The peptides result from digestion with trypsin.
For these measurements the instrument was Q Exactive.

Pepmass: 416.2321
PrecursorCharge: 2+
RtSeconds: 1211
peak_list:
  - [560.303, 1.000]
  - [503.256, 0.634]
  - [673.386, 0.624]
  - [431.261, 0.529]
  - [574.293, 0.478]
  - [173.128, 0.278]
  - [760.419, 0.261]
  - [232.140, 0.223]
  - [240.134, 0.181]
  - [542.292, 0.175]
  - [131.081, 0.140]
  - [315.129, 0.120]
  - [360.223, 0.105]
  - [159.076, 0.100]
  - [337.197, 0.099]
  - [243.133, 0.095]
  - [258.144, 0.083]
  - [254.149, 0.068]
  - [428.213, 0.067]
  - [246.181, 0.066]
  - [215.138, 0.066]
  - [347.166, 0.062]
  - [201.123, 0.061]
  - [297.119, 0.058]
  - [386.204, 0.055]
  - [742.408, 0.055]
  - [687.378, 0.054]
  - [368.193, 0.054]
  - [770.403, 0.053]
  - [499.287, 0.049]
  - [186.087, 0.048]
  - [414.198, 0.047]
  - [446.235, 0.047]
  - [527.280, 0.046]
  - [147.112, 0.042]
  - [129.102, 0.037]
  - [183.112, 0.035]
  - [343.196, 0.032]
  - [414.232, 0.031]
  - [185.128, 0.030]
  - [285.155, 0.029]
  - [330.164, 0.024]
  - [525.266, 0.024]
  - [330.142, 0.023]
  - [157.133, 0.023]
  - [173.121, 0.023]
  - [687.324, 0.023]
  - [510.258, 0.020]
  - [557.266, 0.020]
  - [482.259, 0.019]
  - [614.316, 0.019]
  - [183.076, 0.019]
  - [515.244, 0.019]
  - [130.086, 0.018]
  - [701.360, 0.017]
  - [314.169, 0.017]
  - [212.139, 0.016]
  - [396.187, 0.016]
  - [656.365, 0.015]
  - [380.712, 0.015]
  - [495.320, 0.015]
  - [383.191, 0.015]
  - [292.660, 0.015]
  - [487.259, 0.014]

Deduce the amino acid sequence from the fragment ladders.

For precursor m/z 416.2321 and charge 2+: neutral mass 830.450 Da.

With water plus a proton (19.018) as the starting point, the y ladder from the C-terminus reads:
y1 147.112: +128.094 = K
y2 246.181: +99.069 = V
y3 360.223: +114.042 = N
y4 431.261: +71.038 = A
y5 560.303: +129.042 = E
y6 673.386: +113.083 = L/I
y7 760.419: +87.033 = S
What remains between the final y ion and the whole peptide (MH+)? 71.04 = A

The matched peptide is ASLEANVK, calculated mass 830.450 Da. The steps do not tell L from I, so the letters chosen there are not shown by the ladders.

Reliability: high
Fragment assignments: {"129.102": "y1-18", "130.086": "y1-17", "131.081": "a2", "147.112": "y1", "159.076": "b2", "173.128": "internal SL-28", "183.112": "internal SL-18", "186.087": "internal AN", "201.123": "internal SL", "215.138": "internal LE-28", "243.133": "internal LE", "246.181": "y2", "254.149": "b3-18", "285.155": "internal ANV", "297.119": "internal EAN-18", "314.169": "internal LEA", "315.129": "internal EAN", "330.164": "internal SLE", "337.197": "y6^2", "343.196": "y3-17", "360.223": "y3", "380.712": "y7^2", "383.191": "b4-18", "414.198": "internal EANV", "414.232": "y4-17", "428.213": "internal LEAN", "431.261": "y4", "542.292": "y5-18", "560.303": "y5", "656.365": "y6-17", "673.386": "y6", "742.408": "y7-18", "760.419": "y7"}
Probably mixed in: GSLAGVDGR (2+, m/z 416.22): y2 232.140, b3 258.144, y3 347.166, b5 386.204, y4 446.235, y5 503.256, y6 574.293, y7 687.378